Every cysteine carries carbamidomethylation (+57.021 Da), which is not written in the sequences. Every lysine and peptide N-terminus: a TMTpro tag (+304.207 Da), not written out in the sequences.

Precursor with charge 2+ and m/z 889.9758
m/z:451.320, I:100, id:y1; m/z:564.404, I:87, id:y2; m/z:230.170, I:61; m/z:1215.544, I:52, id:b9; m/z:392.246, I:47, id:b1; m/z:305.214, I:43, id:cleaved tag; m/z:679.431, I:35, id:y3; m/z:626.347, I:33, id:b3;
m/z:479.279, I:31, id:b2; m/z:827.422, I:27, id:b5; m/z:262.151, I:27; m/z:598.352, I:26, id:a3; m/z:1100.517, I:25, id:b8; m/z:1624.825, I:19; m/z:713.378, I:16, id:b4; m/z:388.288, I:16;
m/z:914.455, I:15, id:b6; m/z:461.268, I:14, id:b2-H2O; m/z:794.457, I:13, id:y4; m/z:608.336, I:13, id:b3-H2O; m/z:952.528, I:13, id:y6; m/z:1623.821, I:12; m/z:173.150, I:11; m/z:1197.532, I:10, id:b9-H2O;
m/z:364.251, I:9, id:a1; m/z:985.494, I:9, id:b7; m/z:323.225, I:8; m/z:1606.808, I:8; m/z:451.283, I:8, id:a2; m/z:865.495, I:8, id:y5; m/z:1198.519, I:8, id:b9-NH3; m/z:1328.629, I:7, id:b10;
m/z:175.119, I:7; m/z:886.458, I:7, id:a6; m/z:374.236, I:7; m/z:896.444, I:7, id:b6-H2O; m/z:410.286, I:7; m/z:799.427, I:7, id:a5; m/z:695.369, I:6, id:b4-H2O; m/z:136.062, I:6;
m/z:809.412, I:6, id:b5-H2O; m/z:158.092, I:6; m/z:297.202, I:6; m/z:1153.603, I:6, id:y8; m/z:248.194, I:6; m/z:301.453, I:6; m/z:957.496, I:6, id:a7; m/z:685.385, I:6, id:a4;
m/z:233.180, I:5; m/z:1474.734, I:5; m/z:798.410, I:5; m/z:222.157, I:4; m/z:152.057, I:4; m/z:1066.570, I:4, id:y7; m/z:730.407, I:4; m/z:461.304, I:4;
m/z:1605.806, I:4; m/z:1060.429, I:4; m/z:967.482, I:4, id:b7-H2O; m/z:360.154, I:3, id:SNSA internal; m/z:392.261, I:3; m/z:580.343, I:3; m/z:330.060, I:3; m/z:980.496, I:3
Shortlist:
* SSFSNSADDIK - almost certain
Precursor mass error: +1.5 ppm
Matched intensity: 73%
From protein: Chromobox protein homolog 5 (Cbx5, Q61686)
Taxon: Mus musculus
Precursor neutral mass: 1777.937 Da
Order not shown by the fragments: none

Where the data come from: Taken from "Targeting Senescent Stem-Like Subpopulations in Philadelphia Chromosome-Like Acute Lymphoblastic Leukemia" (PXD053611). The sample derives from Mus musculus. The sample: run type: fraction series; material: leukemia cells from xenograft; health: CRLF2-rearranged Ph-like B-cell acute lymphoblastic leukemia; treatment: ruxolitinib in vivo; extract: TiO2 phosphopeptide enrichment; mixed channels: ruxolitinib 0, 3, 7, 28, 56 days in two xenograft models; fraction: 16. Digestion: trypsin. The spectra come from Q Exactive HF, and fragmentation was by HCD.